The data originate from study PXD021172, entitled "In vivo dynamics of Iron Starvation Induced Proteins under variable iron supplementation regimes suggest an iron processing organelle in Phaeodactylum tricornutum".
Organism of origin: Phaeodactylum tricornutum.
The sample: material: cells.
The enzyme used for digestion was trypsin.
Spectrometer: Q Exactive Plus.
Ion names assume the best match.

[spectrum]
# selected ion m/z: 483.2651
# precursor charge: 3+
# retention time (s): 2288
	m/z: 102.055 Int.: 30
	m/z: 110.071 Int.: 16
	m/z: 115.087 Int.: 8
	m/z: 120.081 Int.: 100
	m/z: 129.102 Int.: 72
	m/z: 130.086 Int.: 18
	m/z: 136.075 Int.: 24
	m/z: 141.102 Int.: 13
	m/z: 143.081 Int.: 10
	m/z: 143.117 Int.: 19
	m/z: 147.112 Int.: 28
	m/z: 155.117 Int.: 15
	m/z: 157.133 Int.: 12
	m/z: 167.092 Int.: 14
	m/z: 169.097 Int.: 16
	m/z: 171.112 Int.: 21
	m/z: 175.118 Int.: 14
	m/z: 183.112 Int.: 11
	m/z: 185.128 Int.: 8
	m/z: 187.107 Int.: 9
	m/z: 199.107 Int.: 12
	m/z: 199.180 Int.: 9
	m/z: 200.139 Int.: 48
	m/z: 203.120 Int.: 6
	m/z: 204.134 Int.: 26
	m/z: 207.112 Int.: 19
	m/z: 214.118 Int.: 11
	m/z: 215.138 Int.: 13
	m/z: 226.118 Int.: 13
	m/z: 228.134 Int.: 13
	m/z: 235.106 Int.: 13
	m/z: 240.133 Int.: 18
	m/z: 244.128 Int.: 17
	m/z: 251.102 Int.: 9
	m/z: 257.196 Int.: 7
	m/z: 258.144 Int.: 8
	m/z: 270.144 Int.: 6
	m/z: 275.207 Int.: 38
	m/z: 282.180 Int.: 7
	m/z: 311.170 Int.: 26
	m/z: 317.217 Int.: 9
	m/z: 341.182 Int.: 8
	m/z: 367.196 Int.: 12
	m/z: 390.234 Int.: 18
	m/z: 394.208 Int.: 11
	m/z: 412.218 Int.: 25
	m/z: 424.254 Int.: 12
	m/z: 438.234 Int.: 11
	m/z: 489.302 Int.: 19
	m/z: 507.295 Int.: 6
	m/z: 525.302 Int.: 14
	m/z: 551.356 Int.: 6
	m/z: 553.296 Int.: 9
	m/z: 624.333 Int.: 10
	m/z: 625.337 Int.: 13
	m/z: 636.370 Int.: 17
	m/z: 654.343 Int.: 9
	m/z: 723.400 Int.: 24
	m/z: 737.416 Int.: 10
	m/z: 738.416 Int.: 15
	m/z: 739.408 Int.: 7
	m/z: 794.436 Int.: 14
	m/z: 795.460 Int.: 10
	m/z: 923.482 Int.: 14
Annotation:
102.06,imm(E)
120.08,imm(F)
129.10,y1-18
130.09,y1-17
147.11,y1
171.11,a2
187.11,y3-17^2
199.11,b2
214.12,internal-AAA
240.13,internal-PAA
257.20,y2-18
270.14,b3
275.21,y2
311.17,internal-PAAA
341.18,b4
390.23,y3
394.21,b5-18
412.22,b5
424.25,internal-PAAAI
489.30,y4
507.30,b6-18
525.30,b6
553.30,internal-PAAAIE
625.34,y12^2
636.37,y5
654.34,b7
723.40,y6
794.44,y7
923.48,y8
Top hit: TPAAAIEASFVDKK
P(correct): 99%
Other possibilities: none
PTMs: none; Share of listed intensity explained: 56%; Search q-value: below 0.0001; Species: Phaeodactylum tricornutum; Neutral mass: 1446.773 Da; Order not fixed by the main ion series: T1-P2